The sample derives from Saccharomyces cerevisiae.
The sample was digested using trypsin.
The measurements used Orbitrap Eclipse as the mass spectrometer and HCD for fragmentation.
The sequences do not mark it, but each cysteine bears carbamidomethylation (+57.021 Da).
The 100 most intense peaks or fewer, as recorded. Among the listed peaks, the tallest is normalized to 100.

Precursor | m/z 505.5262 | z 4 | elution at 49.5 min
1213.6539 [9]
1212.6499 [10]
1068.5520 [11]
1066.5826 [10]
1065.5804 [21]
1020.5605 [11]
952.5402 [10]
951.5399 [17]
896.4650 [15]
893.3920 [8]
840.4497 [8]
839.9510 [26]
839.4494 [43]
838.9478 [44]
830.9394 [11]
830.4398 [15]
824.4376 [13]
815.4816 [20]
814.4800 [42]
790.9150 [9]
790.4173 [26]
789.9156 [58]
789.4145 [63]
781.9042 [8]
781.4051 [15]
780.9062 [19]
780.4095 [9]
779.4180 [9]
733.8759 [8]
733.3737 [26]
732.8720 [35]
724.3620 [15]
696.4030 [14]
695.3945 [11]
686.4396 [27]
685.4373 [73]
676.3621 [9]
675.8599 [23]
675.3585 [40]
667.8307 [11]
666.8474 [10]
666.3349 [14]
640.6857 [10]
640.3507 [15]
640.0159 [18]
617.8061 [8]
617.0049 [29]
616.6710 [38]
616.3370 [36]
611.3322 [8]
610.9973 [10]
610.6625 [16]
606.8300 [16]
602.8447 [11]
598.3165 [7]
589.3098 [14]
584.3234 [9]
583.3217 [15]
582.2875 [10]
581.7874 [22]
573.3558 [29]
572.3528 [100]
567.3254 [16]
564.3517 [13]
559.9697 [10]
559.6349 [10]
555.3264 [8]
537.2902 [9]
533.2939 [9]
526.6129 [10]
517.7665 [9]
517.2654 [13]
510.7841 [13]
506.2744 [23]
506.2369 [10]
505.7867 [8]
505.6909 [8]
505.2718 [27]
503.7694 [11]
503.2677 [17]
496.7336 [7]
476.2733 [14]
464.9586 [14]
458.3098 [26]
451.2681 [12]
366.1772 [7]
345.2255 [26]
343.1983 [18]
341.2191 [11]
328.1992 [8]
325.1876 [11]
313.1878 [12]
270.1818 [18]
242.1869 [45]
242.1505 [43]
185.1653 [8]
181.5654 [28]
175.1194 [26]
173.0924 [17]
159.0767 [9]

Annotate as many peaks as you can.
- b2, 173.0924
- y1, 175.1194
- internal AK[Acetyl], 242.1505
- internal K[Acetyl]V-CO, 242.1869
- internal K[Acetyl]V, 270.1818
- b3-H2O, 325.1876
- y2-NH3, 328.1992
- internal AK[Acetyl]V, 341.2191
- b3, 343.1983
- y2, 345.2255
- internal LDH, 366.1772
- y3, 458.3098
- y7++, 476.2733
- y12+++, 526.6129
- y8++, 533.2939
- y4-NH3, 555.3264
- y13+++, 559.6349
- y13+++ M+1, 559.9697
- y4, 572.3528
- y4 M+1, 573.3558
- y9-NH3++, 598.3165
- y9++, 606.8300
- y14+++, 616.3370
- y14+++ M+1, 616.6710
- y14+++ M+2, 617.0049
- y15+++, 640.0159
- y15+++ M+1, 640.3507
- y15+++ M+2, 640.6857
- y10-NH3++, 666.8474
- b11++, 667.8307
- y10++, 675.3585
- y10++ M+1, 675.8599
- y10++ M+2, 676.3621
- y5, 685.4373
- y5 M+1, 686.4396
- y11++, 732.8720
- y11++ M+1, 733.3737
- y11++ M+2, 733.8759
- y12-H2O++, 780.4095
- y12-NH3++, 780.9062
- y12-NH3++ M+1, 781.4051
- y12-NH3++ M+2, 781.9042
- y12++, 789.4145
- y12++ M+1, 789.9156
- y12++ M+2, 790.4173
- y12++ M+3, 790.9150
- y6, 814.4800
- y6 M+1, 815.4816
- y13-NH3++, 830.4398
- y13-NH3++ M+1, 830.9394
- y13++, 838.9478
- y13++ M+1, 839.4494
- y13++ M+2, 839.9510
- y13++ M+3, 840.4497
- y7, 951.5399
- y7 M+1, 952.5402
- y8, 1065.5804
- y8 M+1, 1066.5826
- b9, 1068.5520
- y9, 1212.6499
- y9 M+1, 1213.6539

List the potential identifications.
#1 TAK[Acetyl]VLDHFNHEINIK[Acetyl]R | probable, 90%

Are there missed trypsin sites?
Count: 0.

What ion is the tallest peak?
Peak m/z 572.3528 -> y4: the last 4 residues (NIKR), charge 1+.

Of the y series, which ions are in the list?
y1, y2, y3, y4, y5, y6, y7, y8, y9, y10, y11, y12, y13, y14 and y15.

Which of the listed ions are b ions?
b2, b3, b9 and b11.